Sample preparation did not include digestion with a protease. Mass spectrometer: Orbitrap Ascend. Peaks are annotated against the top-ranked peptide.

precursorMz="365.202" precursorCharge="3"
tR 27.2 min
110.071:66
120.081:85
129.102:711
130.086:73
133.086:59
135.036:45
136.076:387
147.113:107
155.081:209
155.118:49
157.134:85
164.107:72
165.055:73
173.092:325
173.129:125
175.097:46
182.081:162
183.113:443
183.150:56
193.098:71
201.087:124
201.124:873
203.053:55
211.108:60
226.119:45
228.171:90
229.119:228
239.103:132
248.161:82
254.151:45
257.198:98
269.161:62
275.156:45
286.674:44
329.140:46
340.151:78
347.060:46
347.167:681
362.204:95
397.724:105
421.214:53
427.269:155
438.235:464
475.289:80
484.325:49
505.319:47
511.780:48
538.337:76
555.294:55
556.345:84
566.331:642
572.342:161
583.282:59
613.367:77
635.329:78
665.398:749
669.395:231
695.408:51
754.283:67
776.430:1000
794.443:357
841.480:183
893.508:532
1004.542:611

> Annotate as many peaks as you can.
- 136.076: immonium Y
- 173.092: a2
- 182.081: y1
- 201.087: b2
- 201.124: int EV-CO
- 211.108: y4-NH3 2+
- 228.171: int VK
- 229.119: int EV
- 239.103: y2
- 257.198: int KK
- 275.156: y5-NH3 2+
- 397.724: y7 2+
- 438.235: y4
- 511.780: y9 2+
- 566.331: y5
- 665.398: y6
- 776.430: y7-H2O
- 794.443: y7
- 893.508: y8
- 1004.542: y9-H2O

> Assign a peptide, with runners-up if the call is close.
AEVEVKKAGY (confidence 99%)
Likely co-fragmented peptide: ALKNPPINTK (3+, m/z 365.89): y1 147.113, y2 248.161, y3 362.204, b4 427.269, y4 475.289, y5 572.342, y6 669.395